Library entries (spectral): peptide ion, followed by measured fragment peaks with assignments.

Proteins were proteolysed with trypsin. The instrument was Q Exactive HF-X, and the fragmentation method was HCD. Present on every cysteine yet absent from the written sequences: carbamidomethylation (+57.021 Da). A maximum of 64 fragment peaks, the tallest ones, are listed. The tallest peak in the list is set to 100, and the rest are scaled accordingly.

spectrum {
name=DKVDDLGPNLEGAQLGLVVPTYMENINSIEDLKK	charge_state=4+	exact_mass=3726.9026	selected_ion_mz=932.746
|Mass|Abund|assignment|
|:---|:---|:---|
|101.073|11|Imm-Q|
|129.067|8|internal GA|
|129.104|17|y(1)-H2O|
|133.088|6||
|136.077|6|Imm-Y|
|171.116|10|internal LG|
|213.163|10|internal LV|
|225.162|6||
|228.139|7|internal NL|
|233.167|7||
|244.133|7|b(2)|
|257.129|10|internal GAQ|
|261.163|14||
|270.185|49|internal GLV|
|284.199|6|internal LGL|
|300.950|9||
|341.259|6||
|360.232|7||
|369.255|15|internal GLVV|
|383.271|9|internal LGLV|
|388.298|9|y(3)|
|458.233|7|b(4)|
|511.256|7|internal PNLEG|
|534.279|7|b(10) 2+|
|573.258|7|b(5)|
|599.310|6||
|627.309|7|b(12) 2+|
|662.831|7|b(13) 2+|
|671.345|7||
|686.344|20|b(6)|
|718.353|6|b(14)-NH3 2+|
|726.862|12|b(14) 2+|
|743.364|11|b(7)|
|757.399|7||
|757.898|8||
|767.377|7||
|783.402|11|b(15) 2+|
|796.428|6||
|799.410|7||
|803.394|6|b(16)-NH3 2+|
|811.914|9|b(16) 2+|
|847.485|7||
|868.457|7|b(17) 2+|
|889.442|12|y(15)-NH3 2+|
|897.963|100|y(15) 2+|
|939.532|6||
|946.533|13|y(8)|
|947.501|35|y(16) 2+|
|954.461|12|b(9)|
|997.039|18|y(17) 2+|
|1054.070|9||
|1067.539|9|b(10)|
|1082.087|34|y(19) 2+|
|1138.629|10|y(20) 2+|
|1173.642|6||
|1196.592|12|b(11)|
|1197.578|8||
|1302.708|8|y(11)|
|1324.647|8|b(13)|
|1433.724|9||
|1434.701|9|b(14)-H2O|
|1452.735|7||
|1794.926|23|y(15)|
|1795.905|24||
}
Match confidence: 0.99